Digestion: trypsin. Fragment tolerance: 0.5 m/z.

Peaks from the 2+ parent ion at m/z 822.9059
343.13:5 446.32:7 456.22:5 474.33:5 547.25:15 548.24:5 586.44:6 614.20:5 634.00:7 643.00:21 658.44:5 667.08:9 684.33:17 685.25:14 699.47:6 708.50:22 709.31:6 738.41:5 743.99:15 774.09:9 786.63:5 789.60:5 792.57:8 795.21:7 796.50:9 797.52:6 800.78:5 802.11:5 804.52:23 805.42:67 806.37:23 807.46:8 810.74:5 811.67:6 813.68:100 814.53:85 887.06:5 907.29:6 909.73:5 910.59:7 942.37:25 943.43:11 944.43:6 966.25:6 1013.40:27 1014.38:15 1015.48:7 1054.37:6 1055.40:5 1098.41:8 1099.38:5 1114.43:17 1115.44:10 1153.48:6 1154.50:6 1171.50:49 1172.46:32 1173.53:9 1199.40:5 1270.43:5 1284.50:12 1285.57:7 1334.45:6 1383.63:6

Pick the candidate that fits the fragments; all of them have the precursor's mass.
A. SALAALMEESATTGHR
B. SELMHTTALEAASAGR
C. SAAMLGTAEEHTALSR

SAAMLGTAEEHTALSR (C).

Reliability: confident
Peak labels: 547.25 = y5 | 684.33 = y6 | 942.37 = y8 | 1013.40 = y9 | 1114.43 = y10 | 1171.50 = y11 | 1284.50 = y12 | 643.00 = y12 2+ | 708.50 = y13 2+ | 743.99 = y14 2+ | 1098.41 = b11 | 1199.40 = b12 | 1270.43 = b13 | 1383.63 = b14 | 1153.48 = y11-H2O | 343.13 = b4-H2O | 456.22 = b5-H2O | 614.20 = b7-H2O | 813.68 = precursor-H2O 2+ | 548.24 = y5 13C | 943.43 = y8 13C | 1014.38 = y9 13C | 1099.38 = b11 13C | 1115.44 = y10 13C | 1172.46 = y11 13C | 1285.57 = y12 13C